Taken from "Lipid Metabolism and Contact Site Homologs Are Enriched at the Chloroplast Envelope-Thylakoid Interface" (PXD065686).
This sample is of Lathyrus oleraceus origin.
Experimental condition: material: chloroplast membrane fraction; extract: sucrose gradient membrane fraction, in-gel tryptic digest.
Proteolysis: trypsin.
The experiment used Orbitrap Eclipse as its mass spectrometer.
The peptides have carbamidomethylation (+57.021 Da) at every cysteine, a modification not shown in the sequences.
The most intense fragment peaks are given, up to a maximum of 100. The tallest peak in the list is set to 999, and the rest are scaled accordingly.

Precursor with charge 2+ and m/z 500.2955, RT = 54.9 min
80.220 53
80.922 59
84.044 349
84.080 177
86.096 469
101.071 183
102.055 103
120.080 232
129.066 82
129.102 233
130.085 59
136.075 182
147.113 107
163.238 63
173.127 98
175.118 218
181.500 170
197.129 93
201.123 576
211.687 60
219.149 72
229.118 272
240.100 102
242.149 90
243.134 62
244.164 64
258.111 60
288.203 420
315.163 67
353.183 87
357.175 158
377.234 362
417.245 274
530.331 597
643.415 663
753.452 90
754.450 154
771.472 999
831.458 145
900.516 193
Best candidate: VEQILEIR (very strong, 99%)
Modified residues: none | Calculated monoisotopic mass: 998.5760 Da | Error: +0.4 ppm | Explained intensity: 74% | Backbone bonds with an ion: 7 of 7 | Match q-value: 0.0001 | Neutral mass: 998.576 Da | Order not shown by the fragments: none
Identified fragments: y6 = 771.472; y5 = 643.415; y4 = 530.331; a2 = 201.123; immonium L/I = 86.096; y2 = 288.203; y6-H2O++ = 377.234; immonium E-H2O = 84.044; y3 = 417.245; b2 = 229.118; y1 = 175.118; y7 = 900.516; immonium Q = 101.071; b3 = 357.175; y6-NH3 = 754.450; immonium E = 102.055; int EQ-H2O = 240.100; int QI = 242.149; int LE = 243.134; int EQ = 258.111